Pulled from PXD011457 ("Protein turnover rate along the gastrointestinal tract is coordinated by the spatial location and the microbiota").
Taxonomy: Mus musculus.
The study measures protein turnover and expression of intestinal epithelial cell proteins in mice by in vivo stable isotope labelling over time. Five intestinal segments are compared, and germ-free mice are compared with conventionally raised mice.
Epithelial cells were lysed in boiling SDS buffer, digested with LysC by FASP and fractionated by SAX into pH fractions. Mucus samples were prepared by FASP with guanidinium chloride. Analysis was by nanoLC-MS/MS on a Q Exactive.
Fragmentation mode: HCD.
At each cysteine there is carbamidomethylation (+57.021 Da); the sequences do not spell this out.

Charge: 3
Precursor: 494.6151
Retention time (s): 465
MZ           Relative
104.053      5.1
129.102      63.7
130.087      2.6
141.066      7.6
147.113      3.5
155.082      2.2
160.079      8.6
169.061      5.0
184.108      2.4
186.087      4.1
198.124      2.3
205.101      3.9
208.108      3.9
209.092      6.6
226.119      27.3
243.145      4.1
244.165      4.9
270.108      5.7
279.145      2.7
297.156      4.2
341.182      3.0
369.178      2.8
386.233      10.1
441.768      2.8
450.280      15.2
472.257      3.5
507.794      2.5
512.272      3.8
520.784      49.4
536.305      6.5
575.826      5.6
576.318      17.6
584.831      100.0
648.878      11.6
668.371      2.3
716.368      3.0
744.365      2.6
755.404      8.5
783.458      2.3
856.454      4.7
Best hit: ANKPGDVVRARNGK
P(correct): 90%
Mods: none; Formula: C61H108N24O19; Calculated monoisotopic mass: 1480.8223 Da; Precursor error: +0.8 ppm; Intensity explained: 68%; Bonds covered: 6 of 13; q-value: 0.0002; Taxon: Mus musculus; Stretches of unproven order: A1-N2, V7-G13
Matched peaks:
- 584.831: y11++
- 129.102: y1-H2O
- 226.119: b5-NH3++
- 576.318: y11-NH3++
- 450.280: y8++
- 648.878: y12++
- 536.305: y10++
- 270.108: internal PGD
- 575.826: y11-H2O++
- 169.061: b2-NH3
- 297.156: b3-NH3
- 186.087: b2
- 243.145: internal NK
- 147.113: y1
- 369.178: internal PGDV
- 441.768: y8-NH3++
- 130.087: y1-NH3
- 507.794: y9++
- 783.458: y7-NH3
- 668.371: b13++
- 155.082: internal PG